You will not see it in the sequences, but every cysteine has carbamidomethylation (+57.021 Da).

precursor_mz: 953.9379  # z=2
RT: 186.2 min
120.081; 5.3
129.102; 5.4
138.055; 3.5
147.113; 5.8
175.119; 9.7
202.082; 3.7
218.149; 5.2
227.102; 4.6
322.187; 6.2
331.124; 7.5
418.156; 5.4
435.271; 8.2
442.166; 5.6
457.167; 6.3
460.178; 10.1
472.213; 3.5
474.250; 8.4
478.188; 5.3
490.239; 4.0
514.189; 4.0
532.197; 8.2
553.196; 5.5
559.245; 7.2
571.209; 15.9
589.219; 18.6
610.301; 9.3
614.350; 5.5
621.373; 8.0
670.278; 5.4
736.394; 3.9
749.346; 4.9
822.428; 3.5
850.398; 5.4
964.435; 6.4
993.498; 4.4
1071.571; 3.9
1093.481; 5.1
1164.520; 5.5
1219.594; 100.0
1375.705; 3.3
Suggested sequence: [Acetyl]-SSGGSGGGVPEQEDSVLFR - 99%
PTMs: acetylation on the N-terminus | Theoretical neutral mass: 1905.8704 Da | Precursor mass error: -4.8 ppm | Cleavages seen: 11 of 18 | Protein match: Survival motor neuron protein (SMN1, Q16637) | Species: Homo sapiens | Order taken from the database: S1-G4, P10-E11, Q12-E13, S15-V16
Ion assignments: 120.081: imm. F, 175.119: y(1), 202.082: int(SGG), 227.102: int(PE), 322.187: y(2), 331.124: b(4), 418.156: b(5), 435.271: y(3), 457.167: b(6)-H2O, 514.189: b(7)-H2O, 532.197: b(7), 571.209: b(8)-H2O, 589.219: b(8), 610.301: y(10)++, 621.373: y(5), 670.278: b(9)-H2O, 736.394: y(6), 993.498: y(8), 1219.594: y(10)

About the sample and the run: The sample analysed here came from Homo sapiens. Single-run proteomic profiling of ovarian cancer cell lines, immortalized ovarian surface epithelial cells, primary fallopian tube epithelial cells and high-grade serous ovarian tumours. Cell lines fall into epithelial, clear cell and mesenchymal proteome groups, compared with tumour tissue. Recorded for this sample: material: cell line; strain: TYKNUCP. Ions fragmented via HCD.